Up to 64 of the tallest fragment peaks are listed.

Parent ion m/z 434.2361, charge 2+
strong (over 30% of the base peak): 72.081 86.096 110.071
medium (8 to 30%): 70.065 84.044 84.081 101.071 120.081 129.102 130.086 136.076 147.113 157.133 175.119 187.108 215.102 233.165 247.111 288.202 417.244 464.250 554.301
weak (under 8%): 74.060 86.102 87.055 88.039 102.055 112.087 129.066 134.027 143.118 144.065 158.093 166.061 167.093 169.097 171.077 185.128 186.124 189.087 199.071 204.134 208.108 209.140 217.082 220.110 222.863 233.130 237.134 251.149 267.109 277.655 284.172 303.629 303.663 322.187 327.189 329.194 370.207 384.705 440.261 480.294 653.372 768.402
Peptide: VDVHELR
Confidence: very strong
Alternatives: -
PTMs: none
Elemental formula: C37H62N12O12
Monoisotopic mass: 866.4610 Da
Share of listed intensity explained: 58%
Cleavages seen: 6 of 6
Organism: Homo sapiens
Measured neutral mass: 866.458 Da
Residues the ladder does not order: none
Annotation: y1 = 175.12; y2 = 288.20; y3 = 417.24; y4 = 554.30; y4^2 = 277.66; y5 = 653.37; y5^2 = 327.19; y6 = 768.40; y6^2 = 384.71; b2 = 215.10; y1-17 = 158.09; a2 = 187.11; internal VH-28 = 209.14; internal VH = 237.13; internal HE = 267.11; imm(V) = 72.08; imm(E-18) = 84.04; imm(L/I) = 86.10; imm(D) = 88.04; imm(E) = 102.06; imm(H) = 110.07; imm(R-17) = 112.09

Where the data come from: Species listed for the study: Caenorhabditis elegans and Homo sapiens. The sample was digested using trypsin. These are HCD spectra acquired on Q Exactive HF.